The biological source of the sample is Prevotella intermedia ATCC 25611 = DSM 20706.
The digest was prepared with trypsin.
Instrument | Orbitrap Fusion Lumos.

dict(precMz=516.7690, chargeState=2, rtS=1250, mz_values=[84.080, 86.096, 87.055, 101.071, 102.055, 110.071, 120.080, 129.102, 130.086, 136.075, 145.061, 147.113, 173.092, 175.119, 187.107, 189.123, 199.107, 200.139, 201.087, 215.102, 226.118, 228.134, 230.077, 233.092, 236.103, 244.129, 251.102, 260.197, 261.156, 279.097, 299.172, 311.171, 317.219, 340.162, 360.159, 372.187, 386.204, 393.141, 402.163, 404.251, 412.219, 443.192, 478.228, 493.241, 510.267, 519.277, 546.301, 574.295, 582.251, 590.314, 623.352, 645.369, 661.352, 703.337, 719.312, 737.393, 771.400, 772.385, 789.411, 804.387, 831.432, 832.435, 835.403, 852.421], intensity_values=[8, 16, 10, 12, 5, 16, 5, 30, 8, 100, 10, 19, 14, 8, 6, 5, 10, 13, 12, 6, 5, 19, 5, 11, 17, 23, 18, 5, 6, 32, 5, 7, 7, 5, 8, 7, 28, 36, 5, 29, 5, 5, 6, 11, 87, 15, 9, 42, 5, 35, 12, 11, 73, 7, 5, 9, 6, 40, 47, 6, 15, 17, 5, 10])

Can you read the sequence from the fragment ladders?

From precursor m/z 516.7690 and charge 2+, the neutral mass comes to 1031.523 Da.

From the C-terminus, the y series, with water plus one proton (19.018) as its origin:
y1 147.113: +128.095 = K
y2 260.197: +113.084 = L/I
y3 317.219: +57.022 = G
y4 404.251: +87.032 = S
y5 519.277: +115.026 = perhaps D
y6 590.314: +71.037 = A
y7 661.352: +71.038 = A
y8 789.411: +128.059 = Q
Subtract the last y ion from the whole peptide (MH+): 243.12 = perhaps D + K, or G + W, or R + S (order unknown)

b series read N-terminus first; origin at a proton (1.007):
b2 145.061: +144.054 = perhaps G + S (order unknown)
b3 244.129: +99.068 = V
b4 372.187: +128.058 = Q

Together the steps give <gap 144.054>VQAA<gap 115.026>SGLK, with each open stretch written as its mass. Leu and Ile weigh the same, so both are written L.

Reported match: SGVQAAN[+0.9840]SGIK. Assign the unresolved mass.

- SG: calculated 144.053, observed 144.054
- N[+0.9840]: calculated 115.027, observed 115.026
Its calculated mass is 1031.525 Da, and the precursor gives 1031.523.

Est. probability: 99%
Fragment matches: y7 at 661.352 | y8 at 789.411 | y8-NH3 at 772.385 | y6 at 590.314 | y1-H2O at 129.102 | y4 at 404.251 | y8-H2O++ at 386.204 | b3 at 244.129 | y1 at 147.113 | immonium L/I at 86.096 | y5 at 519.277 | immonium Q at 101.071 | b2 at 145.061 | immonium K-NH3 at 84.080 | y1-NH3 at 130.086 | y3 at 317.219 | b4 at 372.187 | y8-H2O at 771.400 | internal VQA at 299.172 | y2 at 260.197 | b3-H2O at 226.118